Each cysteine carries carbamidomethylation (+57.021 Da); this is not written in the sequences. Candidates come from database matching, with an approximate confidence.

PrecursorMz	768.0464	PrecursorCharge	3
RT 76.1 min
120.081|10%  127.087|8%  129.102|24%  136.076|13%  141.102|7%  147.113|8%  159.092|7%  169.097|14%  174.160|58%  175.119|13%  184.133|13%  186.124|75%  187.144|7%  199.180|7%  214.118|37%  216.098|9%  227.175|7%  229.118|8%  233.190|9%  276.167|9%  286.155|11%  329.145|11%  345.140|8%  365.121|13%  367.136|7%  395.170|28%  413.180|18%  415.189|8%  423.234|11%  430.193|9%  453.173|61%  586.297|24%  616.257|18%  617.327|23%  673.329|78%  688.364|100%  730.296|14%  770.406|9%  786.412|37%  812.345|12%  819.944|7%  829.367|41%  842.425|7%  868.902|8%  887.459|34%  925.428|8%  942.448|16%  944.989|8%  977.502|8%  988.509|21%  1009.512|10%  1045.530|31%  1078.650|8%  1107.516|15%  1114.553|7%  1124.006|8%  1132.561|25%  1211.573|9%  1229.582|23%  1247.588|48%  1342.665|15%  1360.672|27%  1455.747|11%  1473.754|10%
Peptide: NVDAN[+0.9840]TNVLLDSGTTISYFTR, probability 0.90
PTMs: deamidation on N5
Calculated mass: 2301.1125 Da
Mass error: +2.1 ppm
Explained intensity: 58%
Backbone bonds with an ion: 17 of 20
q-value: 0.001
Protein: Secreted aspartic protease 5 (SAP5, P43094)
Location: 284-304
Observed mass: 2301.117 Da
Peak labels: y1 +R 175.119 | y2 +T 276.167 | y3 +F 423.234 | y4 +Y 586.297 | y5 +S 673.329 | y6 +I 786.412 | y7 +T 887.459 | y8 +T 988.509 | y9 +G 1045.530 | y10 +S 1132.561 | y11 +D 1247.588 | y12 +L 1360.672 | y13 +L 1473.754 | b2 +NV 214.118 | b3 +D 329.145 | b6 +AN[+0.9840]T 616.257 | b7 +N 730.296 | b8 +V 829.367 | b9 +L 942.448 | y10-H2O 1114.553 | y11-H2O 1229.582 | y12-H2O 1342.665 | y13-H2O 1455.747 | b8-NH3 812.345 | b9-NH3 925.428 | a2 186.124 | internal LL-CO 199.180 | internal TN 216.098 | internal LL 227.175 | internal LD 229.118 | internal N[+0.9840]TNV 430.193 | immonium F 120.081 | immonium Y 136.076

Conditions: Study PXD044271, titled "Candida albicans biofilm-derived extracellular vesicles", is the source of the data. Organism(s): Candida albicans. Recorded for this sample: strain: SC5314; material: biofilm-derived extracellular vesicles; medium: RPMI 1640 with HEPES; time: 48 h biofilm growth. The protein sample was treated with trypsin for digestion. Measurements were performed with Q Exactive HF as the instrument.